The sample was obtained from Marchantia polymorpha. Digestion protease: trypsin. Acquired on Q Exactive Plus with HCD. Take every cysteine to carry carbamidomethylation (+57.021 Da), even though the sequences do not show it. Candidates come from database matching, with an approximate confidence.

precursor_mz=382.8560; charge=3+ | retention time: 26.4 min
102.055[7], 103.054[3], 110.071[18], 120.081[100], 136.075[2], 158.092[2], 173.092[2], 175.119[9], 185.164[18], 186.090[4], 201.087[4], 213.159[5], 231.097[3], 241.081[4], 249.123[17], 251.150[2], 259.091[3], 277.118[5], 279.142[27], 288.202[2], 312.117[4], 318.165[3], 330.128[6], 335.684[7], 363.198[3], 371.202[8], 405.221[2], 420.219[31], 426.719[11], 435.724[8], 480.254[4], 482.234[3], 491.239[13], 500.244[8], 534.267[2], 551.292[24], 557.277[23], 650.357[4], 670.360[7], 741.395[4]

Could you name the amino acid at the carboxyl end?
R (arginine).

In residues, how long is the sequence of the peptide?
It contains 10 residues.

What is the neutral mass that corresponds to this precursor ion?
(m/z − 1.00728) × 3 = 1145.546 Da.

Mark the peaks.
175.119 -> y1 +R, 363.198 -> y3 +TS, 420.219 -> y4 +G, 557.277 -> y5 +H, 279.142 -> y5(2+), 670.360 -> y6 +L, 335.684 -> y6(2+), 741.395 -> y7 +A, 371.202 -> y7(2+), 435.724 -> y8(2+) +E, 500.244 -> y9(2+) +E, 277.118 -> b2 +FE, 158.092 -> y1-17, 426.719 -> y8-18(2+), 491.239 -> y9-18(2+), 249.123 -> a2, 173.092 -> internal-EA-28, 201.087 -> internal-EA, 231.097 -> internal-EE-28, 241.081 -> internal-EE-18, 251.150 -> internal-LH, 259.091 -> internal-EE, 312.117 -> internal-EEA-18, 330.128 -> internal-EEA, 102.055 -> E immonium, 110.071 -> H immonium, 120.081 -> F immonium

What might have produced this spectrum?
FEEALHGTSR
Confidence: high, 99%

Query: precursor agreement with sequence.
Error -0.3 ppm vs. calculated m/z 382.8561.

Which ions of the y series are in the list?
y1, y3, y4, y5, y6, y7, y8 and y9.